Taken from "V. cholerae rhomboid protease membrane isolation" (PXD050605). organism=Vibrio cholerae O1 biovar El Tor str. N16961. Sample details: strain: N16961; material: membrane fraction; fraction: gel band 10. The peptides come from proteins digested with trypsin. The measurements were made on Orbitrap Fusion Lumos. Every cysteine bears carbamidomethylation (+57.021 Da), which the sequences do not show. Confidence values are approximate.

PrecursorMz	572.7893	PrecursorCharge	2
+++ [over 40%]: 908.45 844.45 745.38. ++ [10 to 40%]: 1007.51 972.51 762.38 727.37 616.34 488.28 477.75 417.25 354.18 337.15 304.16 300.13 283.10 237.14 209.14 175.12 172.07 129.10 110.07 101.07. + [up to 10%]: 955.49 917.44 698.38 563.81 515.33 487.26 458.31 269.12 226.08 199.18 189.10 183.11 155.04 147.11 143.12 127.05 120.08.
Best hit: HVYDDVQLR
Probability: 0.90
Not ruled out: none
Monoisotopic mass: 1143.5673 Da
Explained intensity: 44%
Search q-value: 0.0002
Protein match: Anaerobic ribonucleoside-triphosphate reductase (VC_A0511, Q9KM77)
Protein positions: 506-514
Taxon: Vibrio cholerae
Peak annotations: imm. Q 101.07 | imm. H 110.07 | y1 175.12 | a2 209.14 | b2 237.14 | y4 515.33 | y6-H2O 727.37 | y6 745.38 | y7 908.45 | y8 1007.51
Probable second peptide in the scan: GNQVEQALER (2+), giving b2 172.07 | b3 300.13 | y2 304.16 | y3 417.25 | y4 488.28 | y5 616.34 | y7 844.45 | y8 972.51